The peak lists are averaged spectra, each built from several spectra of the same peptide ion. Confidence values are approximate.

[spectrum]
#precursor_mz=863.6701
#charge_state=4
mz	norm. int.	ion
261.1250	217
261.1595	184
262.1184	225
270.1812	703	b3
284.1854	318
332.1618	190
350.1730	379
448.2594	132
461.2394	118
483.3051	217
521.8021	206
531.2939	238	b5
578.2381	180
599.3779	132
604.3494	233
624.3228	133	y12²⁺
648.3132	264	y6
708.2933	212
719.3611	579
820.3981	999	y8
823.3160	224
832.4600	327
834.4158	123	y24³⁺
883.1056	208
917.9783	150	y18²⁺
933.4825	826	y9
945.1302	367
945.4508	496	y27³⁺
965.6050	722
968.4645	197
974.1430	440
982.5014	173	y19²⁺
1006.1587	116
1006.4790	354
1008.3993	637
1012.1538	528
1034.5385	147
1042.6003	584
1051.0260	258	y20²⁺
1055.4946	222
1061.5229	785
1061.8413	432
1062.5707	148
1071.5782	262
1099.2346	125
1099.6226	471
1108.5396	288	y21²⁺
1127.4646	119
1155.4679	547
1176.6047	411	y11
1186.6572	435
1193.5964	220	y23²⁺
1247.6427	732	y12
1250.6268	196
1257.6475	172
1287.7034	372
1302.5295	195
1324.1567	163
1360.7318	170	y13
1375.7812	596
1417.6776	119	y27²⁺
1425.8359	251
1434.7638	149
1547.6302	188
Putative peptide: GVLFNSGEFN[+0.9840]GLDHEAAFNAIADKLTAMGVGER - likely; else GVLFN[+0.9840]SGEFNGLDHEAAFNAIADKLTAMGVGER - unlikely

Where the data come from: Sample from Escherichia coli. The data were collected using HCD fragmentation.